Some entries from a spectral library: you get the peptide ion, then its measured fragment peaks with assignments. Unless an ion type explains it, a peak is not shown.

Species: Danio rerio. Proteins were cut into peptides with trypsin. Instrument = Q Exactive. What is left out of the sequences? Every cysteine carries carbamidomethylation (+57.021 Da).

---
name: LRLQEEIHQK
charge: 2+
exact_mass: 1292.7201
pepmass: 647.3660
productMz: [101.071,110.071,112.087,129.102,130.086,147.112,253.164,257.160,258.144,275.171,412.230,510.283,574.314,638.356,638.858,640.373,769.419,854.503,882.504,991.567,1019.558]
ab: [23,100,17,62,26,48,10,31,36,23,18,35,48,11,39,10,58,21,70,24,52]
assignment: ["Q immonium","H immonium","R-NH3 immonium","y1-H2O","y1-NH3","y1","b2-NH3","y2-H2O","y2-NH3","y2","y3","b8(2+)","b9(2+)","precursor-H2O(2+)","precursor-NH3(2+)","b5","b6","a7","b7","a8","b8"]
Confidence in the match: confident

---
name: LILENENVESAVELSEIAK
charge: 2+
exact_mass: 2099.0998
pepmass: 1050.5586
productMz: [147.112,199.180,201.124,215.139,218.149,226.081,227.175,229.117,243.133,244.092,258.144,300.154,331.233,340.257,357.176,387.186,486.218,547.306,660.395,789.434,888.510,959.537,1046.577,1175.614,1274.686,1388.723,1500.749,1517.772,1614.795,1631.793]
ab: [21,73,15,23,18,14,78,16,32,21,12,12,19,21,25,13,15,42,32,43,27,21,53,100,29,39,11,24,19,30]
assignment: ["y1","a2","y2-NH3","int(LE-CO)","y2","int(EN-H2O)","b2","int(VE)","int(LE)","int(EN)","int(SAV)","int(AVE)","y3","b3","int(LEN)","int(VESA)","int(LENE)","y5","y6","y7","y8","y9","y10","y11","y12","y13","y14-NH3","y14","y15-NH3","y15"]
Confidence in the match: confident

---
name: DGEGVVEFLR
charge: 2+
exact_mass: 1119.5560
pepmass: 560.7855
productMz: [84.045,86.097,88.040,102.055,120.081,129.102,145.060,157.097,158.092,173.055,175.119,187.071,201.123,229.117,244.092,284.086,288.203,302.097,341.110,359.119,418.244,435.271,564.312,663.381,762.448,819.470]
ab: [22,100,12,47,30,27,17,4,6,28,27,23,7,10,7,6,9,10,12,19,5,21,31,92,13,63]
assignment: ["E-H2O immonium","L/I immonium","a1","E immonium","F immonium","int(GV-CO)","a2","int(GV)","y1-NH3","b2","y1","int(GE)","int(VE-CO)","int(VE)","int(GEG)","b3-H2O","y2","b3","b4-H2O","b4","y3-NH3","y3","y4","y5","y6","y7"]
Confidence in the match: confident